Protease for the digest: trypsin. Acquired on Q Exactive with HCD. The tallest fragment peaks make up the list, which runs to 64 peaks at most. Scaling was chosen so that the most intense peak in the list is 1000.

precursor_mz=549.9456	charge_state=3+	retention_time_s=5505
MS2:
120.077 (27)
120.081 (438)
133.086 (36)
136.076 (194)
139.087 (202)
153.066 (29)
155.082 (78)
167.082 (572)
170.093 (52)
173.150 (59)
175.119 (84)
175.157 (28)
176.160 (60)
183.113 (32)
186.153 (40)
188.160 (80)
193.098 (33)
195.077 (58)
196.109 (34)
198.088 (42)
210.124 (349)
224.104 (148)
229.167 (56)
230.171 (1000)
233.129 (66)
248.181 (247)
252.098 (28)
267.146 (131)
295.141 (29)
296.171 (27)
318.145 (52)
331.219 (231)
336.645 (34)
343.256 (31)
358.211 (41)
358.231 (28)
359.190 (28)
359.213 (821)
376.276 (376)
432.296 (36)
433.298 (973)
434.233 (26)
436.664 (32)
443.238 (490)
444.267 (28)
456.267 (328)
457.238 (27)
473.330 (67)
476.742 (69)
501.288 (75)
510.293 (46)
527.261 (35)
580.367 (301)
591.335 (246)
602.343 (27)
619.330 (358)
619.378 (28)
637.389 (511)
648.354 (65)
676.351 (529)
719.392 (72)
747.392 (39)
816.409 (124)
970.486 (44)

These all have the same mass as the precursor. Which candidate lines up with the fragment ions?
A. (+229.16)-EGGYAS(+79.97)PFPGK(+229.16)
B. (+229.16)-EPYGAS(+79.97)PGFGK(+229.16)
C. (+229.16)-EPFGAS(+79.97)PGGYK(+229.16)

Selected: B, (+229.16)-EPYGAS(+79.97)PGFGK(+229.16).

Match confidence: 0.99
Assigned peaks: imm(F) = 120.081, imm(Y) = 136.076, internal PG = 155.082, tag ion = 230.171, internal PYG = 318.145, a1 = 331.219, b1 = 359.213, y1 = 376.276, y2 = 433.298, b2 = 456.267, y3 = 580.367, a3 = 591.335, b3 = 619.330, y4-H2O = 619.378, y4 = 637.389, a4 = 648.354, b4 = 676.351, a5 = 719.392, b5 = 747.392, b6-H3PO4 = 816.409, b8-H3PO4 = 970.486